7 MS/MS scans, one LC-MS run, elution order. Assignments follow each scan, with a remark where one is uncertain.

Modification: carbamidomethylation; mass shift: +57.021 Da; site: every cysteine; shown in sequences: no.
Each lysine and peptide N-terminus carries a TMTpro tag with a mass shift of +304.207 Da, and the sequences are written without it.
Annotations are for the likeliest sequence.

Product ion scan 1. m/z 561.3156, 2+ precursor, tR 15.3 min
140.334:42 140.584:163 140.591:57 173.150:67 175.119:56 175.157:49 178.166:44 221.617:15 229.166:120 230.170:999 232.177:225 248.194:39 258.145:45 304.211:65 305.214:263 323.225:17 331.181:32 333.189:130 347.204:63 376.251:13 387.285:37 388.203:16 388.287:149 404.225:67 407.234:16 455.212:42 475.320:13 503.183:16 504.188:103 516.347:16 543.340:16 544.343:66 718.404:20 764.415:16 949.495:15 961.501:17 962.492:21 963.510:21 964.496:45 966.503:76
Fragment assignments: none made
Rank 1: unknown
Neutral mass: 1120.617 Da

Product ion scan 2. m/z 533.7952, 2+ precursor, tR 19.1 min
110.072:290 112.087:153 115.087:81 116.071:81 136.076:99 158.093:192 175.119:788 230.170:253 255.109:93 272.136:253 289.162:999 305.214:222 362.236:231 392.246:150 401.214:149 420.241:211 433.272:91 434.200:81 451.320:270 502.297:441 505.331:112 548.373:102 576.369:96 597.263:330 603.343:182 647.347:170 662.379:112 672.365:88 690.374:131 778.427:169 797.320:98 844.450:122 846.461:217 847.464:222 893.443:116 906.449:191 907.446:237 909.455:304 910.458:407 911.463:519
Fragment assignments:
175.119: y1 +R
289.162: y2 +N
392.246: b1 +S
505.331: b2 +L
576.369: b3 +A
778.427: b5 +SD
158.093: y1-NH3
272.136: y2-NH3
548.373: a3
112.087: imm. R-NH3
305.214: intact tag
Rank 1: SLASDNR
Assignment confidence: moderate
Neutral mass: 1065.576 Da

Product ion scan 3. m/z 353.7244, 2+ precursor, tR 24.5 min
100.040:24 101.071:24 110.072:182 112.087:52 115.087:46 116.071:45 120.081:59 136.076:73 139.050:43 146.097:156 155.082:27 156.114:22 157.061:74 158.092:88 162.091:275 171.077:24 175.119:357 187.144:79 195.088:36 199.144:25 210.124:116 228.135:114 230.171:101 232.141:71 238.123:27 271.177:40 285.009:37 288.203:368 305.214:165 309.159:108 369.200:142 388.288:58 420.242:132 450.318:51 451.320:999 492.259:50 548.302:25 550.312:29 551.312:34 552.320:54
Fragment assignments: none made
Rank 1: no reliable match
Neutral mass: 705.434 Da

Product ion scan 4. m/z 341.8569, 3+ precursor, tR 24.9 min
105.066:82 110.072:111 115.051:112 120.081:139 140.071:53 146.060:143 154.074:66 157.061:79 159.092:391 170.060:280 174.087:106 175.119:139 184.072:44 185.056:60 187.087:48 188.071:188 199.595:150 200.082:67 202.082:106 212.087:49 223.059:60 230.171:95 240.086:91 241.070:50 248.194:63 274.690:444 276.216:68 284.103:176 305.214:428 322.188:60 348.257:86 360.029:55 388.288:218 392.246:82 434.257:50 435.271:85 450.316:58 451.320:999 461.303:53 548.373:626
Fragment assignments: none made
Rank 1: no peptide assigned
Neutral mass: 1022.549 Da

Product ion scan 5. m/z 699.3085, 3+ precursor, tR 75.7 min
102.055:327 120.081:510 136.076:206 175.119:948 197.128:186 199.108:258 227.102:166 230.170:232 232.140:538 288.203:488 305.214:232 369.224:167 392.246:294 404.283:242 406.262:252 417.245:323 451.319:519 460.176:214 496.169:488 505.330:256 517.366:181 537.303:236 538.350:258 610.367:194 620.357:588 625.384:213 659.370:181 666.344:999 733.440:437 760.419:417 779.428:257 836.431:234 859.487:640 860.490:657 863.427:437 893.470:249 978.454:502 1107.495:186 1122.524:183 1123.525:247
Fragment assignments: none made
Rank 1: unassigned
Neutral mass: 2094.904 Da

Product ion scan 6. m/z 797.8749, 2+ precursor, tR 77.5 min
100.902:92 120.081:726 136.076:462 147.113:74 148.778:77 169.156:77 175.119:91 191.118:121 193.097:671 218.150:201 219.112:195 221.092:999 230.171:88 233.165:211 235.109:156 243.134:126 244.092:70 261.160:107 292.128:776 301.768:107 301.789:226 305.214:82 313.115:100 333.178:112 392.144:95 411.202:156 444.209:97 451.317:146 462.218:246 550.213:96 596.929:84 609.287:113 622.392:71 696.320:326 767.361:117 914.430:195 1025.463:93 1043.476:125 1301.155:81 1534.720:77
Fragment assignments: none made
Rank 1: no peptide assigned
Neutral mass: 1593.735 Da

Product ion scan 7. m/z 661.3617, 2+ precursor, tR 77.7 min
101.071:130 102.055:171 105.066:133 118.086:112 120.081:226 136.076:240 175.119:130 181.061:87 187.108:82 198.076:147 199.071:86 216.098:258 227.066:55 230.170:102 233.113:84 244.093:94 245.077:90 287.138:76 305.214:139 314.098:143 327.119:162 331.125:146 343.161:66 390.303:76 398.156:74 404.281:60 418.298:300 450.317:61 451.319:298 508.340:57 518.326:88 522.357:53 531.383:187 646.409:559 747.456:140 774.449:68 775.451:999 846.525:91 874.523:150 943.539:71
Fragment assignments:
118.086: y1 +V
233.113: y2 +D
418.298: b1 +L
531.383: b2 +L
646.409: b3 +D
775.451: b4 +E
874.523: b5 +V
343.161: y3-H2O
943.539: b6-H2O
390.303: a1
747.456: a4
846.525: a5
187.108: int(VS)
216.098: int(SQ)
227.066: int(DE-H2O)
244.093: int(QD)
245.077: int(DE)
331.125: int(SQD)
101.071: imm. Q
102.055: imm. E
305.214: intact tag
Rank 1: LLDEVSQDV
Assignment confidence: high
Intensity explained: 64%
Bonds covered: 7 of 8
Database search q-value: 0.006
Neutral mass: 1320.709 Da
Order not fixed by the main ion series: S6-Q7

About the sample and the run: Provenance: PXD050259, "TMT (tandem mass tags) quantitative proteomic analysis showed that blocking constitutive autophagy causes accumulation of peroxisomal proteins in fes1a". The sample material stems from Arabidopsis thaliana. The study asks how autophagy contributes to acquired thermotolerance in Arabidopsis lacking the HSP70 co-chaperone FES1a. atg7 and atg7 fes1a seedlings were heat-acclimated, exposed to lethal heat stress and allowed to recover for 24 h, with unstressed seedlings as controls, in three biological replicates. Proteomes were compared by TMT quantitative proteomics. Sample conditions: material: seedlings; medium: MS solid medium. Protein cleavage by trypsin. Spectra from Q Exactive HF, fragmentation method HCD.